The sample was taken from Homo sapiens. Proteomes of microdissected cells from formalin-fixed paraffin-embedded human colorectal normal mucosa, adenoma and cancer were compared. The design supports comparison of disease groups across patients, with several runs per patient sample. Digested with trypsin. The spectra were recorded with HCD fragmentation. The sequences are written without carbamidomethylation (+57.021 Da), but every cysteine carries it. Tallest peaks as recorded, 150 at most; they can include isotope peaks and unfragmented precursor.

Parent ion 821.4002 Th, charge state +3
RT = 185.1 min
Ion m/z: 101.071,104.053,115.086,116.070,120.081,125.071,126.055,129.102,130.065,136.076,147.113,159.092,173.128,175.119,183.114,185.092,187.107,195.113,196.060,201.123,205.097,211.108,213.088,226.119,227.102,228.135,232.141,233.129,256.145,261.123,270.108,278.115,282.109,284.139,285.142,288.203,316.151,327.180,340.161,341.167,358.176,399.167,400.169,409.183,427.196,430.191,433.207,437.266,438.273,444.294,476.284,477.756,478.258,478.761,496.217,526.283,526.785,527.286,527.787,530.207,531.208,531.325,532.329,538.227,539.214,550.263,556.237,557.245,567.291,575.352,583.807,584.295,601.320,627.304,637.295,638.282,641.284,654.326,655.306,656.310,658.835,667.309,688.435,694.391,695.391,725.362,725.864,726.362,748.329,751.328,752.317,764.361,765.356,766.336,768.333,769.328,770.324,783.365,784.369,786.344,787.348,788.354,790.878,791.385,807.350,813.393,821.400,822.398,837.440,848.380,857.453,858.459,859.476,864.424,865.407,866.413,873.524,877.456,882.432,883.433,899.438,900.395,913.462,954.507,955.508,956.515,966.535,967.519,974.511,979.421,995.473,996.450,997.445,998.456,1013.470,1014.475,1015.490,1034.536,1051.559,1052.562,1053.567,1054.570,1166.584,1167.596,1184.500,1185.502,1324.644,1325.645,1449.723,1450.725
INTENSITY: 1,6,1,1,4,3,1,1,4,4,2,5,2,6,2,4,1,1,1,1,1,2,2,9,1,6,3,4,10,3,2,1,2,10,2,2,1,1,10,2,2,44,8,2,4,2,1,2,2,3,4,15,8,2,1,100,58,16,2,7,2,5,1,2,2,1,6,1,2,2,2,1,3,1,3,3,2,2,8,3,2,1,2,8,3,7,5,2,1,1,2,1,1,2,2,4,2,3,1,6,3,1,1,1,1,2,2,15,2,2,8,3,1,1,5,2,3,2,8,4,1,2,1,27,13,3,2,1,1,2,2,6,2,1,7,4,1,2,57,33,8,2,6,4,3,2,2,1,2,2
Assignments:
ion	m/z
y1 +R	175.119
y2 +I	288.203
y4 +GV	444.294
y5 +S	531.325
y6 +Y	694.391
y7 +Y	857.453
y8 +P	954.507
y8++	477.756
y9 +P	1051.559
y9++	526.283
y10 +D	1166.584
y12 +PW	1449.723
y12++	725.362
y13++ +M	790.878
b2 +LN	228.135
b5 +PQN	567.291
b6 +S	654.326
b7 +E	783.365
b8 +V	882.432
b9 +M	1013.470
y9-NH3	1034.536
b2-NH3	211.108
b5-NH3	550.263
b6-NH3	637.295
b7-H2O	765.356
b7-NH3	766.336
b8-H2O	864.424
b8-NH3	865.407
b9-NH3	996.450
precursor+++	821.400
internal DP-CO	185.092
internal PP	195.113
internal DP	213.088
internal PQ	226.119
internal PY-CO	233.129
internal PW-CO	256.145
internal PY	261.123
internal PW	284.139
internal SEV	316.151
internal NPQ	340.161
internal PPY	358.176
internal PWD	399.167
internal PQNS	427.196
internal NSEV	430.191
internal PWDP	496.217
internal MPWD	530.207
internal PQNSE	556.237
internal PQNSEV	655.306
internal PYYSGV	667.309
immonium Q	101.071
immonium M	104.053
immonium Y	136.076
immonium W	159.092
internal PW isotope	285.142
internal NPQ isotope	341.167
internal PWD isotope	400.169
y8++ isotope	478.258
y8++ 2nd isotope	478.761
y9++ isotope	526.785
y9++ 2nd isotope	527.286
y9++ 3rd isotope	527.787
internal MPWD isotope	531.208
y5 isotope	532.329
internal PQNSE isotope	557.245
internal PQNSEV isotope	656.310
y6 isotope	695.391
y12++ isotope	725.864
y12++ 2nd isotope	726.362
b7 isotope	784.369
y13++ isotope	791.385
y7 isotope	858.459
b8-NH3 isotope	866.413
b8 isotope	883.433
y8 isotope	955.508
y8 2nd isotope	956.515
b9-NH3 isotope	997.445
b9-NH3 2nd isotope	998.456
b9 isotope	1014.475
y9 isotope	1052.562
y9 2nd isotope	1053.567
y9 3rd isotope	1054.570
y10 isotope	1167.596
y12 isotope	1450.725
Possible identities:
- LNPQNSEVMPWDPPYYSGVIR	high, 99%
Mods: none
Formula: C112H164N28O33S
Matched intensity: 82%
Bond coverage: 15 of 20
From protein: Mitochondrial intermediate peptidase (MIPEP, Q99797)
Position in protein: 346-366
Organism: Homo sapiens
Residues the ladder does not order: L1-N2, P3-N5, P10-W11, G18-V19